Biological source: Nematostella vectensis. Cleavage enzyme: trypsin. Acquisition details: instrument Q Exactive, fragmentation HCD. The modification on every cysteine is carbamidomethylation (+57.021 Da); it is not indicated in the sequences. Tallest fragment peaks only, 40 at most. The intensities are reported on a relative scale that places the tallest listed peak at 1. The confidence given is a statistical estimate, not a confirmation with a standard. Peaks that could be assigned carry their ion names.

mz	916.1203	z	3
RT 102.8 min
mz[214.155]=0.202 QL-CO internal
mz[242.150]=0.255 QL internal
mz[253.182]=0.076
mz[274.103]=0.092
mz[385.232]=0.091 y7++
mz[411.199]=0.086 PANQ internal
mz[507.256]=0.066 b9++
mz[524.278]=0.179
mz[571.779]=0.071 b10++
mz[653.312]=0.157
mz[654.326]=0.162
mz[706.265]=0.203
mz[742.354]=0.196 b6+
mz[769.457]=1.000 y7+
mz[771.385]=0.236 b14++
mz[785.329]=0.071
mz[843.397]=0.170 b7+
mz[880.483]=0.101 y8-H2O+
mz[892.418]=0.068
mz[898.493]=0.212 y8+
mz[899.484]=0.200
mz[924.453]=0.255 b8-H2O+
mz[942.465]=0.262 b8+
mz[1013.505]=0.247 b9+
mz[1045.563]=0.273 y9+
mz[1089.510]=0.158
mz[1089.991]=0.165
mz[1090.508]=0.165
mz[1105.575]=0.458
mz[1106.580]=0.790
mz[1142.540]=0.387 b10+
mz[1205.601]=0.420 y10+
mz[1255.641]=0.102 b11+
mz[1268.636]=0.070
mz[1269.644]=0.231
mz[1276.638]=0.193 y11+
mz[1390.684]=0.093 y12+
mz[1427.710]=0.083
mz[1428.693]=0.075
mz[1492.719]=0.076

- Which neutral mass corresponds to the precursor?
  The neutral mass is 2745.339 Da, from (m/z − 1.00728) × 3.

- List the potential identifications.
  AYHEQLTVAEITNACFEPANQLVK
Assignment confidence: 99%